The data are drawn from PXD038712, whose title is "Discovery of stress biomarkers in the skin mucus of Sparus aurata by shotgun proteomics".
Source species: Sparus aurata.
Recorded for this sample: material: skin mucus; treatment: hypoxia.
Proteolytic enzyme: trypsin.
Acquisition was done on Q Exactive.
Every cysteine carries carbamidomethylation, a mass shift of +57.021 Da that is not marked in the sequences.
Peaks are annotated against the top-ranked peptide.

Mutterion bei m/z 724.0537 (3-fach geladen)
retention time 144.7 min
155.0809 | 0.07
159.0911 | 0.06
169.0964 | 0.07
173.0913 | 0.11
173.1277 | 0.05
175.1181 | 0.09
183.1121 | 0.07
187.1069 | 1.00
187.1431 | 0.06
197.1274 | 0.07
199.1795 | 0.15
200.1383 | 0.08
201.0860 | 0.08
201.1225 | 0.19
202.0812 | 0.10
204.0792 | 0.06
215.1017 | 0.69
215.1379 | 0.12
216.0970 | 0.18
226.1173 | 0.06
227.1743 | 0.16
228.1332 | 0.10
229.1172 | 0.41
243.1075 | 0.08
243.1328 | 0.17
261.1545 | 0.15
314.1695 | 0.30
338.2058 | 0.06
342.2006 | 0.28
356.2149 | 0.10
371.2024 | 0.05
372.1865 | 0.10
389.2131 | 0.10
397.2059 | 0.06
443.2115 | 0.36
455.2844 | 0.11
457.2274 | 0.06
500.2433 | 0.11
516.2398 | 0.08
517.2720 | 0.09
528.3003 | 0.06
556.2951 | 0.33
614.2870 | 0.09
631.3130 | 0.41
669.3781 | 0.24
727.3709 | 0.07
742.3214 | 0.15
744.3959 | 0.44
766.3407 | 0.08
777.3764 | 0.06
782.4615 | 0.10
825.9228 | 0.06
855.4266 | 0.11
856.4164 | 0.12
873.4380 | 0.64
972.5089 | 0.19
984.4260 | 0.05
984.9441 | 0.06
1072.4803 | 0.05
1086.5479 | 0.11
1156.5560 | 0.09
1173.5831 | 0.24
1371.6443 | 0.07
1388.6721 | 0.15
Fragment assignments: a2 187.1069, b2 215.1017, y7 873.4380, y6 744.3959, y5 631.3130, internal VE 229.1172, b4 443.2115, b5 556.2951, b3 314.1695, internal VEL 342.2006, y10 1173.5831, b6 669.3781, internal LS 201.1225, y8 972.5089, internal SQ 216.0970, internal EL 243.1328, internal LL 227.1743, y12 1388.6721, internal LL-CO 199.1795, y2 261.1545, y7-NH3 856.4164, internal EL-CO 215.1379, y9 1086.5479, internal VELL 455.2844, y4-NH3 500.2433, y7-H2O 855.4266, y3-NH3 372.1865, internal ELL 356.2149, internal LN 228.1332, y3 389.2131, b7 782.4615, internal SN 202.0812, y5-NH3 614.2870, y10-NH3 1156.5560, y4 517.2720, internal LN-CO 200.1383, internal NQ 243.1075, y6-NH3 727.3709, internal LS-H2O 183.1121, y12-NH3 1371.6443, a5 528.3003, internal ELL-H2O 338.2058, internal LS-CO 173.1277, y3-H2O 371.2024
Proposed sequence: DVVELLLSQSNVELNQQNK
Confidence: 90%
PTMs: none | Calculated mass: 2169.1277 Da | Intensity explained: 86% | Cleavages seen: 15 of 18 | Protein: Osteoclast-stimulating factor 1 (OSTF1, A0A671UW34) | Location: 120-138 | Measured neutral mass: 2169.139 Da